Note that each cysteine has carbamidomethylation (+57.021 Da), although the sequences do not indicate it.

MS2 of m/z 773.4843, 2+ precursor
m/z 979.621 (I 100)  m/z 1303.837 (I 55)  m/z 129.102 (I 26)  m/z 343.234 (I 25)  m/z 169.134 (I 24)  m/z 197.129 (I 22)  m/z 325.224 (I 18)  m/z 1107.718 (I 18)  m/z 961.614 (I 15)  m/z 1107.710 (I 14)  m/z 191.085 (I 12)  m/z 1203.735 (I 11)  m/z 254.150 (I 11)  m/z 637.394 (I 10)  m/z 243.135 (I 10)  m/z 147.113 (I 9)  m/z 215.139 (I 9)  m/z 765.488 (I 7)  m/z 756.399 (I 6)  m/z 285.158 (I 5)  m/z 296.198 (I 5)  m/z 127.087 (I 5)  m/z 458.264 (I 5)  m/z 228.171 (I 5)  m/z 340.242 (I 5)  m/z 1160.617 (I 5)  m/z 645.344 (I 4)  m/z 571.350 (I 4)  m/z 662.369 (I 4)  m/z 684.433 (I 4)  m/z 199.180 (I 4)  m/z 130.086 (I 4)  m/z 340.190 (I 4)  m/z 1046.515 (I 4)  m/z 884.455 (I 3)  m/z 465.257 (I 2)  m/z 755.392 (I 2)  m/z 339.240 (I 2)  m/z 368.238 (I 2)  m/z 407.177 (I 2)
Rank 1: LEPVKPVVIIDPVK
Certainty: 99%
PTMs: none; Chemical formula: C74H128N16O19; Precursor error: -0.1 ppm; Intensity explained: 80%; Cleavages seen: 9 of 13; Source protein: HBS1-like protein (LOC113492864, A0A7E5VDL7); Species: Trichoplusia ni; Observed mass: 1544.954 Da; Residues the ladder does not order: L1-E2, P6-V8, P12-V13
Interpreted peaks:
ion	m/z
y1-H2O	129.102
y1-NH3	130.086
y1	147.113
internal-PV-CO	169.134
internal-PV	197.129
a2	215.139
y2-H2O	228.171
b2	243.135
internal-PVV	296.198
y3-H2O	325.224
b3	340.190
y3	343.234
y4	458.264
y5	571.350
internal-PVVIID	637.394
y6	684.433
y7-H2O	765.488
y9-H2O	961.614
y9	979.621
y10	1107.710
b11	1203.735
y12	1303.837

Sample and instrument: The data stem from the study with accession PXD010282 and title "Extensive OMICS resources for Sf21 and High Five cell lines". The study's record names Spodoptera frugiperda and Trichoplusia ni. Sample conditions: strain: High Five; material: cells; extract: tryptic peptides, high pH reversed-phase prefractionated; method: MaxQuant Andromeda peak list, HCD FTMS. Enzyme used for proteolysis: trypsin. Fragment m/z values are singly charged equivalents where a charge could be assigned, and as recorded otherwise.